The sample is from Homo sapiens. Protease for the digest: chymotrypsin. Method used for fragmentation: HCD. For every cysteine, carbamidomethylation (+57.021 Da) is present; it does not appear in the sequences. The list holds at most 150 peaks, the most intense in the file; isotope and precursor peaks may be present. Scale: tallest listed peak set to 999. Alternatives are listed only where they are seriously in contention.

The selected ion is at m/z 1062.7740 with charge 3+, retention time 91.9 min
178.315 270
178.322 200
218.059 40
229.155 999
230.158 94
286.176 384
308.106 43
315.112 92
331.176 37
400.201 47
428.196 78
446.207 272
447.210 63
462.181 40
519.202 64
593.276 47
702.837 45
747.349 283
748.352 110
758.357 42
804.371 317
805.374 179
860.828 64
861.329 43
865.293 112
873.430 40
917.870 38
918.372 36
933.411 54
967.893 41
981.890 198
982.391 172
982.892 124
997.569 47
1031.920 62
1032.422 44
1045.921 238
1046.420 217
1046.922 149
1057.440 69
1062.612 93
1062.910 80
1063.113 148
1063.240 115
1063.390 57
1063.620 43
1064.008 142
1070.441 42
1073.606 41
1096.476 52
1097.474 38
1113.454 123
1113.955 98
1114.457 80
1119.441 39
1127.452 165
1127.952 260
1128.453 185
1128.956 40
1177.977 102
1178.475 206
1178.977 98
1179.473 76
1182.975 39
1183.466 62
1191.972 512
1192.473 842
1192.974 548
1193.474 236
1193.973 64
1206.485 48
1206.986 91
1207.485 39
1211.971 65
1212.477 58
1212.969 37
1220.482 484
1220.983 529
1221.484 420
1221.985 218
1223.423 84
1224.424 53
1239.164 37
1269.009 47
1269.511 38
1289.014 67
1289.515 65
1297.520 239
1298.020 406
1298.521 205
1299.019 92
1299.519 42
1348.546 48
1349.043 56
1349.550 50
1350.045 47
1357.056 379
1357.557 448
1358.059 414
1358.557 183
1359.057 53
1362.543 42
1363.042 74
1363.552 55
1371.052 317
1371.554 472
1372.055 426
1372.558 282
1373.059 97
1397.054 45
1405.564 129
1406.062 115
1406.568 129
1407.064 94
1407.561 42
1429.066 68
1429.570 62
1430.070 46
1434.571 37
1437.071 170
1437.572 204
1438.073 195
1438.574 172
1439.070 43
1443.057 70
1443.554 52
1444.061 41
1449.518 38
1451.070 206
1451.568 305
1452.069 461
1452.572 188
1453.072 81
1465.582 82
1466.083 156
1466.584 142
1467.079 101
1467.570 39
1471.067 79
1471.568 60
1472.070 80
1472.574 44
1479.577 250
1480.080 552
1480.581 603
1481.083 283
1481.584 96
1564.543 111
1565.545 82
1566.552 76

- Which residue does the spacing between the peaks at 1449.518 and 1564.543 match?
  The gap amounts to 115.025; the matching residue is aspartate (D) at residue mass 115.027.

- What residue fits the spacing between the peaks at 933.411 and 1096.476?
  The peaks are 163.065 apart, matching tyrosine (Y) with residue mass 163.063.

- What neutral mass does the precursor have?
  3185.300 Da, where the mass equals 3 times (m/z − 1.00728).

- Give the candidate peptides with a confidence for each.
  - DECRGSCPTCPEDRLEQYEGPGFCGPL - 99%

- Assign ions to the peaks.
  218.059 → internal CG
229.155 → y2
230.158 → y2 iso1
286.176 → y3
308.106 → internal FC
315.112 → internal CGP
428.196 → y4-H2O
446.207 → y4
447.210 → y4 iso1
462.181 → internal PGFC
519.202 → internal PGFCG
593.276 → y5
747.349 → y7
748.352 → y7 iso1
804.371 → y8
805.374 → y8 iso1
860.828 → b14++
861.329 → b14++ iso1
865.293 → b7
933.411 → y9
981.890 → b16++
982.391 → b16++ iso1
982.892 → b16++ iso2
1045.921 → b17++
1046.420 → b17++ iso1
1046.922 → b17++ iso2
1096.476 → y10
1097.474 → y10 iso1
1127.452 → b18++
1127.952 → b18++ iso1
1128.453 → b18++ iso2
1128.956 → b18++ iso3
1182.975 → b19-H2O++
1183.466 → b19-NH3++
1191.972 → b19++
1192.473 → b19++ iso1
1192.974 → b19++ iso2
1193.474 → b19++ iso3
1211.971 → b20-NH3++
1212.477 → b20-NH3++ iso1
1212.969 → b20-NH3++ iso2
1220.482 → b20++
1220.983 → b20++ iso1
1221.484 → b20++ iso2
1221.985 → b20++ iso3
1223.423 → b10
1224.424 → b10 iso1
1269.009 → b21++
1269.511 → b21++ iso1
1289.014 → b22-NH3++
1289.515 → b22-NH3++ iso1
1297.520 → b22++
1298.020 → b22++ iso1
1298.521 → b22++ iso2
1299.019 → b22++ iso3
1362.543 → b23-NH3++
1363.042 → b23-NH3++ iso1
1363.552 → b23-NH3++ iso2
1371.052 → b23++
1371.554 → b23++ iso1
1372.055 → b23++ iso2
1372.558 → b23++ iso3
1449.518 → b12
1451.070 → b24++
1451.568 → b24++ iso1
1452.069 → b24++ iso2
1452.572 → b24++ iso3
1471.067 → b25-NH3++
1471.568 → b25-NH3++ iso1
1472.070 → b25-NH3++ iso2
1472.574 → b25-NH3++ iso3
1479.577 → b25++
1480.080 → b25++ iso1
1480.581 → b25++ iso2
1481.083 → b25++ iso3
1564.543 → b13
1565.545 → b13 iso1
1566.552 → b13 iso2

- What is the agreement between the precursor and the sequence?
  The calculated m/z comes out at 1062.7722, for an error of +1.7 ppm.

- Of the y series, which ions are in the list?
  y2, y3, y4, y5, y7, y8, y9 and y10.